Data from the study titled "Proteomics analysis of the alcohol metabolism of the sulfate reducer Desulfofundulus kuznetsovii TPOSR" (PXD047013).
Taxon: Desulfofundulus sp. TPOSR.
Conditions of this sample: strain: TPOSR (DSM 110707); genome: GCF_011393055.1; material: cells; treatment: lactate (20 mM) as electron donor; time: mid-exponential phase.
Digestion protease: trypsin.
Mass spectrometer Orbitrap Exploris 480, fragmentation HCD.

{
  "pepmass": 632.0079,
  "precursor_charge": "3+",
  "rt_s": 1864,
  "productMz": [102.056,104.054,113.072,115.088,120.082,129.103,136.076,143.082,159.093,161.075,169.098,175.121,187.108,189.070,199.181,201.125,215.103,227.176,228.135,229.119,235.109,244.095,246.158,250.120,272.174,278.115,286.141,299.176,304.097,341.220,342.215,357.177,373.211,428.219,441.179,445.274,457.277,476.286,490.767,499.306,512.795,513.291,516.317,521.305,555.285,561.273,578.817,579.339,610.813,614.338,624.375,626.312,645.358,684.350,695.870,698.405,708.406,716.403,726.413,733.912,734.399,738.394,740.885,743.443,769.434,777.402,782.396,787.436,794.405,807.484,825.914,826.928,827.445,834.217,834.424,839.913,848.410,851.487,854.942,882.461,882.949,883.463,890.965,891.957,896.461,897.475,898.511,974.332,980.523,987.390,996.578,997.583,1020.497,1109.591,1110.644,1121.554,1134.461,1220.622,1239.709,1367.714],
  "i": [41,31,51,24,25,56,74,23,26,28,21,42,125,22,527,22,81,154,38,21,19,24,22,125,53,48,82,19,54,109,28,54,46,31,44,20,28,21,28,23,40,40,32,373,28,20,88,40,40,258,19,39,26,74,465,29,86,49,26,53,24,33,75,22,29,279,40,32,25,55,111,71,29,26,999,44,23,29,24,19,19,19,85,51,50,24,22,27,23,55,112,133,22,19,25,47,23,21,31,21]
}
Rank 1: LINYYADQGLMLARPR, probability 0.99
Theoretical neutral mass: 1892.9931 Da
Precursor error: +4.6 ppm
Backbone bonds with an ion: 11 of 15
Annotation: y14^2+ 834.424 | a2 199.181 | y12^2+ 695.870 | y9^2+ 521.305 | y13^2+ 777.402 | y11^2+ 614.338 | b2 227.176 | internal-NY-CO 250.120 | y14-NH3^2+ 825.914 | b3 341.220 | y10^2+ 578.817 | y15^2+ 890.965 | imm(Y) 136.076 | y2 272.174 | internal-NY 278.115 | internal-NYY 441.179 | y1 175.121 | y9-NH3^2+ 512.795 | internal-IN 228.135 | imm(M) 104.054 | y8^2+ 457.277 | y6-NH3 726.413 | internal-DQ 244.095 | y6 743.443 | internal-YA 235.109
Apparently also in the isolation window: GMDIIFVTTAKTDEEAR, charge 3, m/z 632.98; its peaks: b2 189.070 | y2 246.158 | b3 304.097 | y7 848.410 | y9 1020.497 | y10 1121.554 | y11 1220.622